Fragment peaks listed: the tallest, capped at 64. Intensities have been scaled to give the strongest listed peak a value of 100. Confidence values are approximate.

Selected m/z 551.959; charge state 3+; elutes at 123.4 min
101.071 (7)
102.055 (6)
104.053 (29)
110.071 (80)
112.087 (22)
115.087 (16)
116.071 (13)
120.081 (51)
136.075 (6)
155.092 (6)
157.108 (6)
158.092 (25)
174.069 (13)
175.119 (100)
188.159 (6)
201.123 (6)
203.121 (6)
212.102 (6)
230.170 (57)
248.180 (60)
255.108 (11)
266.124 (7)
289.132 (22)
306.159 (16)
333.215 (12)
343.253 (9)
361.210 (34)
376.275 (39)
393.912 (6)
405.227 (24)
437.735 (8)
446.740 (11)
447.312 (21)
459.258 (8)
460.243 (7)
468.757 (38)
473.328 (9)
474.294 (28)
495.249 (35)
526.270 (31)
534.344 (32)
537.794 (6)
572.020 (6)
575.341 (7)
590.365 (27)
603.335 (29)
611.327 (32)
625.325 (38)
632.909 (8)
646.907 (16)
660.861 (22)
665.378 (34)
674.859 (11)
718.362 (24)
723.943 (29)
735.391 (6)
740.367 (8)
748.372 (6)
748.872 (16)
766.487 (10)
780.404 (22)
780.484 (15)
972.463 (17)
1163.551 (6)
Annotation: 175.119 -> y1 | 306.159 -> y2 | 405.227 -> y3 | 665.378 -> y5 | 780.404 -> y6 | 468.757 -> y7++ | 526.270 -> y8++ | 361.210 -> b1 | 474.294 -> b2 | 603.335 -> b3 | 718.362 -> b4 | 437.735 -> b5++ | 495.249 -> b6++ | 625.325 -> b8++ | 674.859 -> b9++ | 157.108 -> y1-H2O | 158.092 -> y1-NH3 | 289.132 -> y2-NH3 | 460.243 -> y7-NH3++ | 1163.551 -> y9-NH3 | 972.463 -> b6-NH3 | 333.215 -> a1 | 575.341 -> a3 | 102.055 -> immonium E | 104.053 -> immonium M | 112.087 -> immonium R-NH3 | 120.081 -> immonium F | 230.170 -> intact tag
Ranked matches:
1. [TMT6plex]-MLEDRDLFVMR | confident
Mods: a TMT 6/10/11-plex tag on the N-terminus
Molecular formula: C69[13C]4H121N18[15N]O20S2
Calculated monoisotopic mass: 1652.8581 Da
Share of listed intensity explained: 56%
Backbone bonds with an ion: 9 of 10
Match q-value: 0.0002
Species: Mus musculus
Measured neutral mass: 1652.855 Da
Order not fixed by the main ion series: L7-F8

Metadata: Species of origin: Mus musculus. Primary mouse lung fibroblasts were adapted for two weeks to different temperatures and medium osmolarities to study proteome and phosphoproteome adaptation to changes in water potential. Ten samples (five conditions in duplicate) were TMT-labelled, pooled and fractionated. The sample: material: primary lung fibroblasts; tmt channels: control, hypoosmotic, hyperosmotic, low temperature, high temperature (duplicates) mixed in one run. Enzyme used for proteolysis: trypsin. The instrument was Q Exactive, and the fragmentation method was HCD.